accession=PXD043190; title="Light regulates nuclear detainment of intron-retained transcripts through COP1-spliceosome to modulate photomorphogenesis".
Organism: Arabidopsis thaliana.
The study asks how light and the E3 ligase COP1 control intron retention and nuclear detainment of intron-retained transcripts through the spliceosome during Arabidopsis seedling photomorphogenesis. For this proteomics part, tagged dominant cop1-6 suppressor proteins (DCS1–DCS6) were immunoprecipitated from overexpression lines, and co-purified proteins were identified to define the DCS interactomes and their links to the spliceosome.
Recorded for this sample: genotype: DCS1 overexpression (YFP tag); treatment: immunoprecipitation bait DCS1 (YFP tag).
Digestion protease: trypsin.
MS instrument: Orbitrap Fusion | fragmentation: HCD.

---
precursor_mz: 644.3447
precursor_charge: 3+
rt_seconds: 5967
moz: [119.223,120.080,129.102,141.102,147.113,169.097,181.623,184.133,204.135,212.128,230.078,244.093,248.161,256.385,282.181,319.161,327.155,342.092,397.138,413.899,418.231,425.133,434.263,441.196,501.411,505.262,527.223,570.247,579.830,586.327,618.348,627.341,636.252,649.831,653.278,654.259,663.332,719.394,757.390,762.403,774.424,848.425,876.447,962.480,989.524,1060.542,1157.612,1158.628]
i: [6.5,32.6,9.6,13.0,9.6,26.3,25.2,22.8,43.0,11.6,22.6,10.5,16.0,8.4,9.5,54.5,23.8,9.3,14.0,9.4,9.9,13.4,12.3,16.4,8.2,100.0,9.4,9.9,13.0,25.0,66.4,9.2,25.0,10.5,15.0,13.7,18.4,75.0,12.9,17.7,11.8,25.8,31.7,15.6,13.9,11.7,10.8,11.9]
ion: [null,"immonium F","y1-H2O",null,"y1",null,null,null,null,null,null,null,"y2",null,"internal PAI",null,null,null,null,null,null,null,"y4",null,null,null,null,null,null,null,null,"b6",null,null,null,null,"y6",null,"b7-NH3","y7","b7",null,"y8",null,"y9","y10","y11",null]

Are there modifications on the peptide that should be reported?
No modification to report.

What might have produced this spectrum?
QNGTLLFPAINVNDSVTK
Probability: 99%

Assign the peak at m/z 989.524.
The identity of the m/z 989.524 peak is y9: the last 9 residues (INVNDSVTK), charge 1+.

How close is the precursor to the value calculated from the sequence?
We calculate m/z 644.3459, so the error is -1.9 ppm.